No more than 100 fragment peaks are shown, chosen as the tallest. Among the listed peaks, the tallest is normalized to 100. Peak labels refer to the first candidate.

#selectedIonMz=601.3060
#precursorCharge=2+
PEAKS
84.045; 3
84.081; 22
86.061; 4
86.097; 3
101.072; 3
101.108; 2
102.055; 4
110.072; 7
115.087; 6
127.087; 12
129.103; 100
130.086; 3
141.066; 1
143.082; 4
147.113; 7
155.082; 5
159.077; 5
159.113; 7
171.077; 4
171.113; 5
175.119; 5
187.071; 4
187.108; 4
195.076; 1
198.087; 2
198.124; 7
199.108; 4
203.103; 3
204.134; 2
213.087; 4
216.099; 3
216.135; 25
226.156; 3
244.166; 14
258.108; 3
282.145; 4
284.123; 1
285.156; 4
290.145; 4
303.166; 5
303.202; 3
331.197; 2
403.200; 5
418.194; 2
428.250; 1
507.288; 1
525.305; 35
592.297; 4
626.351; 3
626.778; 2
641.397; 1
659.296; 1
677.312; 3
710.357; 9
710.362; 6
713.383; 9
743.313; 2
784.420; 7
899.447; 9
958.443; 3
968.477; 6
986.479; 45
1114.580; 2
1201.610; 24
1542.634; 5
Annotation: y1-H2O+ = 129.103, y10+ = 986.479, y5+ = 525.305, b2+ = 216.135, prec+ = 1201.610, immonium K-NH3 = 84.081, y2+ = 244.166, y7+ = 713.383, y9+ = 899.447, b2-H2O+ = 198.124, y1+ = 147.113, y8+ = 784.420, y10-H2O+ = 968.477, AS internal = 159.077, b3+ = 303.166, prec-H2O++ = 592.297, PPS internal = 282.145, b2-NH3+ = 199.108, DA internal = 187.071, b3-H2O+ = 285.156, y2-H2O+ = 226.156, y6+ = 626.351, y1-NH3+ = 130.086, b7+ = 677.312, b10+ = 958.443, b4+ = 418.194, y11+ = 1114.580, immonium K = 101.108, y3+ = 331.197, b7-H2O+ = 659.296, y5-H2O+ = 507.288, AS-H2O internal = 141.066, y4+ = 428.250
What it could be:
#1 SKSDASTPPSPK, probability 0.99
Modified residues: none | Monoisotopic mass: 1200.5986 Da | Error: -1.0 ppm | Intensity explained: 74% | Bond coverage: 11 of 11 | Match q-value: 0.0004 | Protein's organism: Mus musculus | Neutral mass: 1200.597 Da

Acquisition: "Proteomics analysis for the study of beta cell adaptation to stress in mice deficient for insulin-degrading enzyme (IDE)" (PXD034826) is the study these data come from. Species sampled: Mus musculus. The sample: strain: NOD; material: pancreatic islets. Cleavage enzyme: trypsin. What were the spectra measured on? timsTOF. Where isotope peaks gave a fragment's charge, it was converted to its singly charged m/z.